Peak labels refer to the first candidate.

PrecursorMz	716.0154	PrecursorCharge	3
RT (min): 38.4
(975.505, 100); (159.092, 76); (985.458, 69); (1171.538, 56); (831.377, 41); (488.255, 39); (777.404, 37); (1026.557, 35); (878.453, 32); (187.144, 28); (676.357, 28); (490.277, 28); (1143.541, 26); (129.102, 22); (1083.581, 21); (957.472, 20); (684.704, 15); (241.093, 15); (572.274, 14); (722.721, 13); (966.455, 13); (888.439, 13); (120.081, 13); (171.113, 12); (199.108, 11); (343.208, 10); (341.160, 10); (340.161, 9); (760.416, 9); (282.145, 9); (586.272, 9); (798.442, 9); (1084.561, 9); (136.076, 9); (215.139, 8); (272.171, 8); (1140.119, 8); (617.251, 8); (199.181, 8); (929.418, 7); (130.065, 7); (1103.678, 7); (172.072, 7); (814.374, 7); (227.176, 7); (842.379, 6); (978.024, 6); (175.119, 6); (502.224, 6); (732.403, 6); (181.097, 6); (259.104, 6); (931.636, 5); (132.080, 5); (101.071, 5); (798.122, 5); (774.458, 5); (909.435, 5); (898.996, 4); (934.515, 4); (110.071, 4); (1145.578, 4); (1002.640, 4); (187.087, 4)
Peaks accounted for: {"175.12": "y(1) +R", "272.17": "y(2) +P", "343.21": "y(3) +A", "490.28": "y(4) +F", "676.36": "y(5) +W", "777.40": "y(6) +T", "878.45": "y(7) +T", "975.51": "y(8) +P", "488.26": "y(8)²⁺", "966.46": "y(16)²⁺", "215.14": "b(2) +TL", "831.38": "b(7)", "985.46": "b(9) +PG", "1171.54": "b(10) +W", "586.27": "b(10)²⁺", "929.42": "b(16)-NH3²⁺", "187.14": "a(2)", "1143.54": "a(10)", "171.11": "int PT-CO", "181.10": "int PT-H2O", "199.11": "int PT", "341.16": "int PGW", "502.22": "int DERT", "120.08": "F immonium", "159.09": "W immonium"}
Rank 1: TLDERTDPGWPTTWFAPR - almost certain
PTMs: none
Elemental formula: C98H140N26O29
Calculated mass: 2145.0280 Da
Precursor mass error: -1.7 ppm
Explained intensity: 65%
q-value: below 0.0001
Protein: L-fucose isomerase (fucI, B2UN39)
Taxon: Akkermansia muciniphila
Residues whose order the peaks leave open: T1-L2, D3-D7, P8-G9

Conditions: Sampled organism(s): Akkermansia muciniphila ATCC BAA-835. The sample: strain: MucT (ATCC BAA-835); material: cells; medium: basal medium; treatment: vehicle control; time: 21 h. The peptides come from proteins digested with trypsin. MS/MS on Orbitrap Exploris 480, fragmentation by HCD.